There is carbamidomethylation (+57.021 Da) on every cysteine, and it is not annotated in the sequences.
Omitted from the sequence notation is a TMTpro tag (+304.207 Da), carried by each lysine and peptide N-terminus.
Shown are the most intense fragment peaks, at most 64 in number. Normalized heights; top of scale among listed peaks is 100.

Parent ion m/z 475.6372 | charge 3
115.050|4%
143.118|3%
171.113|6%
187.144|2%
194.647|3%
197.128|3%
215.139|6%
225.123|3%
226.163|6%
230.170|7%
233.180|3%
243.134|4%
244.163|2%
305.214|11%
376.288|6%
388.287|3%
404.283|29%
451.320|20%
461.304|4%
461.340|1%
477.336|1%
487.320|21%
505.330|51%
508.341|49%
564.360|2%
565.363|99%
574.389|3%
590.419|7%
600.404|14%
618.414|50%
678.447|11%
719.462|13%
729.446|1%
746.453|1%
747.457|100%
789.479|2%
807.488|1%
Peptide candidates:
#1 VTLELGGK (confidence 90%)
Modified residues: only the fixed ones
Precursor error: +0.1 ppm
Neutral mass: 1423.890 Da
Identified fragments: 115.050 int GG, 143.118 int LG-CO, 171.113 int LG, 187.144 int TL-CO, 197.128 int TL-H2O, 215.139 int TL, 225.123 int LE-H2O, 226.163 y(1)++, 243.134 int LE, 305.214 intact tag, 376.288 a(1)+, 404.283 b(1)+, 451.320 y(1)+, 477.336 a(2)+, 487.320 b(2)-H2O+, 505.330 b(2)+, 508.341 y(2)+, 565.363 y(3)+, 590.419 a(3)+, 600.404 b(3)-H2O+, 618.414 b(3)+, 678.447 y(4)+, 719.462 a(4)+, 729.446 b(4)-H2O+, 747.457 b(4)+, 789.479 y(5)-H2O+, 807.488 y(5)+

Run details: The sample material stems from Python bivittatus. Sample details: material: heart ventricle tissue; mixed: pooled feeding timepoints (TMT multiplex). Proteins were proteolysed with trypsin. Spectra from Q Exactive HF-X. Fragment peaks have been charge-reduced to 1+ wherever their charge could be determined.